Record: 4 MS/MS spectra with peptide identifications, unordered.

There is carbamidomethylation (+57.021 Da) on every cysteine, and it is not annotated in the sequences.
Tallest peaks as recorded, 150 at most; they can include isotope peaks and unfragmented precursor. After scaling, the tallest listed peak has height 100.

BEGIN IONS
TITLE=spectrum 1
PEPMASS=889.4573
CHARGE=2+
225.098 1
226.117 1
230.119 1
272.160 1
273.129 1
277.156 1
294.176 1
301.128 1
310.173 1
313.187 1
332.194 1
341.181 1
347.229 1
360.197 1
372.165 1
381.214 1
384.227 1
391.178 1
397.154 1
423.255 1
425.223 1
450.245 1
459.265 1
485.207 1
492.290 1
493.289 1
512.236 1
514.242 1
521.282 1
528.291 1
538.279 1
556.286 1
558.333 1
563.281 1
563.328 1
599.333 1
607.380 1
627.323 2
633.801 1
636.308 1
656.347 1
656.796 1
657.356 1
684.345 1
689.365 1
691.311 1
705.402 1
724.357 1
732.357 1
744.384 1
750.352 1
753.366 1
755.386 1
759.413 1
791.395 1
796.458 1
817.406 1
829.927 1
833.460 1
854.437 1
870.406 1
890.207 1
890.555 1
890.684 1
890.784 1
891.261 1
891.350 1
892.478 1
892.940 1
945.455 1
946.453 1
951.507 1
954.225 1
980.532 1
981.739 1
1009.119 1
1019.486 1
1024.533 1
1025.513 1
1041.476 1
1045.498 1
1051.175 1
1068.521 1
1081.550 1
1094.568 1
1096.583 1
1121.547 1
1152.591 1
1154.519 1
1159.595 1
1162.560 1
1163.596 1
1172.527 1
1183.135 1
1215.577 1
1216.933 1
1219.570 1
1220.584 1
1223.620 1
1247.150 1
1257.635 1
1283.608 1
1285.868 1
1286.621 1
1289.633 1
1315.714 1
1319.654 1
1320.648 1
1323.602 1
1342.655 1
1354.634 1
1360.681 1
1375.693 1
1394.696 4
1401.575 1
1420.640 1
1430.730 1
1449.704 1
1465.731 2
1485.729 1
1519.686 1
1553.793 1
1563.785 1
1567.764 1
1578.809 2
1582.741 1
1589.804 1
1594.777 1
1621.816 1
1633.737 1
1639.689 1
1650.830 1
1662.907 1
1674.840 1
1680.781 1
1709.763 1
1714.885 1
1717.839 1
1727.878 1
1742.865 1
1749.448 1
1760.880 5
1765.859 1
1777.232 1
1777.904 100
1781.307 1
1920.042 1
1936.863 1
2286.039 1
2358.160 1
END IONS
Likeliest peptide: AQLAHYNFQFVVGQR
Confidence: 90%
Cleavages seen: 11 of 14
Source protein: Threonine--tRNA ligase, mitochondrial (Tars2, Q3UQ84)
Species: Mus musculus
Annotated peaks:
- b3, 313.187
- y3, 360.197
- b4, 384.227
- y4, 459.265
- a5, 493.289
- b5, 521.282
- y5, 558.333
- a6, 656.347
- b6, 684.345
- y6, 705.402
- y7, 833.460
- b8, 945.455
- b8 iso1, 946.453
- y8, 980.532
- y9, 1094.568
- b10, 1220.584
- y10, 1257.635
- b11, 1319.654
- b11 iso1, 1320.648
- y11, 1394.696
- y12, 1465.731
- y13, 1578.809
- parent, 1777.904

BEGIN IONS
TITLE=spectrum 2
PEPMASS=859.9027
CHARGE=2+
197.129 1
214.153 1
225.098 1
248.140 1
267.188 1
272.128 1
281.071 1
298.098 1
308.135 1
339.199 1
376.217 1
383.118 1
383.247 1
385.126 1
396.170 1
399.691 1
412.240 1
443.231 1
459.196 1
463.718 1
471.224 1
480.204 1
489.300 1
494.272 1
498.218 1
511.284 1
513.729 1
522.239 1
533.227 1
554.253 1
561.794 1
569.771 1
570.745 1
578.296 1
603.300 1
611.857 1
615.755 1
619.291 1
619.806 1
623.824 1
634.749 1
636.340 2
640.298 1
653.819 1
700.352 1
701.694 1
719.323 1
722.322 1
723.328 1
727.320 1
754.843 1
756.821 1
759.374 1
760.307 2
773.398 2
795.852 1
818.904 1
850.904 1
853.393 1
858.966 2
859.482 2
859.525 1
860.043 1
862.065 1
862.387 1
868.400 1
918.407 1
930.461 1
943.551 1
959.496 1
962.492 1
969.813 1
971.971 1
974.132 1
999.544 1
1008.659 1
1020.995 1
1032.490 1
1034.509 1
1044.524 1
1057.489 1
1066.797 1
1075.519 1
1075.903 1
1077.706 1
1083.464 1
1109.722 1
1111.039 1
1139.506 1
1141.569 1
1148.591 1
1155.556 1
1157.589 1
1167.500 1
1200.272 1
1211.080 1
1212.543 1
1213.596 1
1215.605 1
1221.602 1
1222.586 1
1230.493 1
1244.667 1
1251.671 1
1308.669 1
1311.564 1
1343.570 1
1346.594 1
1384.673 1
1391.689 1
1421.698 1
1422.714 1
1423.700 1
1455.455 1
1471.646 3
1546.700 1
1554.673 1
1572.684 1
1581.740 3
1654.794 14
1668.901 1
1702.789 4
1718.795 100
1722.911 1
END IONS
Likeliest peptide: HCSLFDVSHM(ox)LQTK
Confidence: 90%
Cleavages seen: 11 of 13
Source protein: Aminomethyltransferase, mitochondrial (Amt, Q8CFA2)
Species: Mus musculus
Annotated peaks:
- b2, 298.098
- y3, 376.217
- b3, 385.126
- b4-H2O, 480.204
- y4, 489.300
- b4, 498.218
- b9-H2O++, 533.227
- b10++, 615.755
- y5, 636.340
- b12-H2O++, 727.320
- b6, 760.307
- y6, 773.398
- parent-H2O++, 850.904
- y8, 959.496
- y9-NH3, 1057.489
- b9, 1083.464
- y10-CH4SO, 1157.589
- y10, 1221.602
- b10, 1230.493
- y12, 1421.698
- y12 iso1, 1422.714
- b12, 1471.646
- b13-H2O, 1554.673
- b13, 1572.684
- y13, 1581.740
- parent, 1718.795

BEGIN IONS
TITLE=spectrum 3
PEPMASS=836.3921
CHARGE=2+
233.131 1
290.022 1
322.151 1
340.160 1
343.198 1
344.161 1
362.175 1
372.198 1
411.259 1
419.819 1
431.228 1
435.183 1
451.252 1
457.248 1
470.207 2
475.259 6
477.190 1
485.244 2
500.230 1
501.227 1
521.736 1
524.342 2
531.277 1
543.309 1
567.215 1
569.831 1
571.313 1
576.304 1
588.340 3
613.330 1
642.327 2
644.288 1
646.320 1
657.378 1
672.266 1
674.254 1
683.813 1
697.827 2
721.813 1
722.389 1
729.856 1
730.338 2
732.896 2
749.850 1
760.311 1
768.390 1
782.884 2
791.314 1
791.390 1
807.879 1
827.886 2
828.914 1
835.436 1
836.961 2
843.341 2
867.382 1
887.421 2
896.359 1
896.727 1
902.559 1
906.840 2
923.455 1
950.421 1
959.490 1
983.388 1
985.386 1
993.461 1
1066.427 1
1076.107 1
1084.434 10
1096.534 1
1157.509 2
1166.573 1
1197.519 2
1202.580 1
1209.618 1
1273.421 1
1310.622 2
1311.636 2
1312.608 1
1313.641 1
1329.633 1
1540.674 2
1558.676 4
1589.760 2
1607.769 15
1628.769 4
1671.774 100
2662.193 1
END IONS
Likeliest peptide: ITM(ox)LITSSHSDYCK
Confidence: 90%
Cleavages seen: 8 of 13
Source protein: 5'-nucleotidase domain-containing protein 1 (Nt5dc1, Q8C5P5)
Species: Mus musculus
Annotated peaks:
- b3-H2O, 344.161
- b3, 362.175
- b4-CH4SO, 411.259
- b4-H2O, 457.248
- y3, 470.207
- b4, 475.259
- b5-CH4SO, 524.342
- b5, 588.340
- y5, 672.266
- y6-H2O, 791.314
- y7, 896.359
- y8, 983.388
- y9-H2O, 1066.427
- y9, 1084.434
- y10, 1197.519
- b11, 1202.580
- y13-H2O, 1540.674
- y13, 1558.676
- parent, 1671.774

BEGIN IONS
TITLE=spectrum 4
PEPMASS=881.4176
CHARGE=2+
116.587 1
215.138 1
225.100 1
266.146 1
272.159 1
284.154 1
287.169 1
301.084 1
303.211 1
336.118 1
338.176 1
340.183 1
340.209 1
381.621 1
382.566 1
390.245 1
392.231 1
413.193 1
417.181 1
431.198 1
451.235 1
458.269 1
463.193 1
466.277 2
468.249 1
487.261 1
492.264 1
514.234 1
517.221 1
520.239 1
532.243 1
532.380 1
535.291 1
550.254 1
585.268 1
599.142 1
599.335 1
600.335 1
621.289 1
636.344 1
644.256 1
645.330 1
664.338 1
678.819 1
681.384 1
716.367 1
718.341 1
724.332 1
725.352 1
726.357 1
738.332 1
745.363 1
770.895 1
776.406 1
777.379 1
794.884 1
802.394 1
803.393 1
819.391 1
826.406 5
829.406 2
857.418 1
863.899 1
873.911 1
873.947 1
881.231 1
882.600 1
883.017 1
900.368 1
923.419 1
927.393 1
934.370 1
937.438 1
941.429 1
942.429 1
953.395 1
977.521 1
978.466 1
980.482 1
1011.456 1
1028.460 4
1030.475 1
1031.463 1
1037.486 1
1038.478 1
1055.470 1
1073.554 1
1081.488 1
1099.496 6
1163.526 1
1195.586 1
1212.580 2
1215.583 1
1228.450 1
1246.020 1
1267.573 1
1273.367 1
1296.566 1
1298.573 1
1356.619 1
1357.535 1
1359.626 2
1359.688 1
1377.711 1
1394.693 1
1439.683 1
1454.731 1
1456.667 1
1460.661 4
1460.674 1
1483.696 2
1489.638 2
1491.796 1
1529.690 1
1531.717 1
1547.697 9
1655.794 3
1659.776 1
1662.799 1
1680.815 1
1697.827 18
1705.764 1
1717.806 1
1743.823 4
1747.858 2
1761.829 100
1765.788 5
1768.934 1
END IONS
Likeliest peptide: TLSTM(ox)IASDTSGDYRK
Confidence: 99%
Cleavages seen: 11 of 15
Source protein: Annexin A7 (Anxa7, Q07076)
Species: Mus musculus
Annotated peaks:
- b2, 215.138
- internal IAS, 272.159
- y2, 303.211
- internal GDY, 336.118
- y3, 466.277
- b5-H2O, 532.243
- b5, 550.254
- b6-CH4SO, 599.335
- y5-NH3, 621.289
- b6-H2O, 645.330
- b7-H2O, 716.367
- y6, 725.352
- b8-H2O, 803.393
- y7, 826.406
- y8-H2O, 923.419
- y8, 941.429
- y9, 1028.460
- b10, 1037.486
- y10-H2O, 1081.488
- y10, 1099.496
- b12-H2O, 1163.526
- y11, 1212.580
- b13, 1296.566
- y12, 1359.626
- y13, 1460.661
- y14-CH4SO, 1483.696
- y14-H2O, 1529.690
- y14, 1547.697
- parent, 1761.829

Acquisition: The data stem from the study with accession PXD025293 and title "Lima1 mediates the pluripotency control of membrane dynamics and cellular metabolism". The sample was obtained from Mus musculus. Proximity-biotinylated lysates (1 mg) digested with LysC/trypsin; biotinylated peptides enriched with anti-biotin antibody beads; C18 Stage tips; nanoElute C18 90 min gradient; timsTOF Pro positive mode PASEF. Enzyme used for proteolysis: trypsin. Instrument for these spectra: timsTOF Pro. Fragment m/z values are singly charged equivalents where a charge could be assigned, and as recorded otherwise.